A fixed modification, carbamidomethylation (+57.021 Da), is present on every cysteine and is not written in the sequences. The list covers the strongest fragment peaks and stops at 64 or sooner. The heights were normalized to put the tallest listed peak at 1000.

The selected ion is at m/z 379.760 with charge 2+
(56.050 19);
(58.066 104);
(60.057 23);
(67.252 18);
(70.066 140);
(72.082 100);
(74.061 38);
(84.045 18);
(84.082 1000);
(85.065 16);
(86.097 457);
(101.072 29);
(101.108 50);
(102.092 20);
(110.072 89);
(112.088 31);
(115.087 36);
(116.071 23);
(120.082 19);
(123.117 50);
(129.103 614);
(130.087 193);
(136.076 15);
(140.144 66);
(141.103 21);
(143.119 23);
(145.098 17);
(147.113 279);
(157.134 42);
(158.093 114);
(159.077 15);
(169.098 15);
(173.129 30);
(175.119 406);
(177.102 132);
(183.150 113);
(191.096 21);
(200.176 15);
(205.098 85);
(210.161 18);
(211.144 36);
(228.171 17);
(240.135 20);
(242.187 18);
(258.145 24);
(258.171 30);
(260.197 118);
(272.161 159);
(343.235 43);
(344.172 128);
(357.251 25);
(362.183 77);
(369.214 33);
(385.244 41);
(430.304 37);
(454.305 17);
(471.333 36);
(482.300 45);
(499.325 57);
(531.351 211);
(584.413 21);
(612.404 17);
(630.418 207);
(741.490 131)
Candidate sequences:
#1 KVTGLIK (prob. 98%)
Explained intensity: 64%; Protein match: Large ribosomal subunit protein uL11 (rplK, A0ABY3Z5T3); Residues: 7-13; Organism: Streptomyces rimosus
Peaks accounted for:
imm(K-NH3)	84.082
y1-H2O	129.103
imm(L/I)	86.097
y1	147.113
y5	531.351
y6	630.418
y1-NH3	130.087
int. TGL	272.161
y2	260.197
imm(V)	72.082
b5	499.325
a1	101.108
b5-NH3	482.300
int. TGLI	385.244
imm(T)	74.061
y4	430.304
a5	471.333
b2-NH3	211.144
b4-NH3	369.214
int. VTG	258.145
a6	584.413
int. VTG-H2O	240.135
b2-H2O	210.161
y2-H2O	242.187
b2	228.171
b6	612.404
a2	200.176

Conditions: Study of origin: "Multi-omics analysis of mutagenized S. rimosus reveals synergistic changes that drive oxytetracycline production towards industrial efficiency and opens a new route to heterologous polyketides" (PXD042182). Species: Streptomyces rimosus subsp. rimosus. Recorded for this sample: material: cells. Digest: trypsin. The mass spectrometer used for acquisition was Q Exactive HF. These are deconvoluted peaks, so an ion of higher charge, the precursor included, can appear at its 1+ m/z.